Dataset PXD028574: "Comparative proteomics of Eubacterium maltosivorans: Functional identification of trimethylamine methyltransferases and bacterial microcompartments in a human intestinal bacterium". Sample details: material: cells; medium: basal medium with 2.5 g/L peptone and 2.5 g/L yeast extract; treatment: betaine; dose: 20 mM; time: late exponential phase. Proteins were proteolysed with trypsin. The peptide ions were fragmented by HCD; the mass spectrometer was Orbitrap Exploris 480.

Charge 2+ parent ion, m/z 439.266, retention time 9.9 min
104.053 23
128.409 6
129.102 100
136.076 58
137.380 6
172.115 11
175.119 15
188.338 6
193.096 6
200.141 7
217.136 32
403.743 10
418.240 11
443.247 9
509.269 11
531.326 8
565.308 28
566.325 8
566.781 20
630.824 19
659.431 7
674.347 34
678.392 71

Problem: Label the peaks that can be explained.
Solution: 175.119: y1+, 565.308: y4+, 678.392: y5+, 403.743: y6++, 200.141: b2+, 136.076: immonium Y

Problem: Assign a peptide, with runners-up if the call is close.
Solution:
#1 AKLNYLR 95%

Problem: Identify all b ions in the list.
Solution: b2.

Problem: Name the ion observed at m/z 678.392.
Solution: The m/z 678.392 peak is y5+, meaning the last 5 residues (LNYLR), charge 1+.

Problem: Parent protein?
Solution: Large ribosomal subunit protein bL19 (rplS, A0A4P9CCZ9), residues 94 to 100.

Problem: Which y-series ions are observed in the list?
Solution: y1, y4, y5 and y6.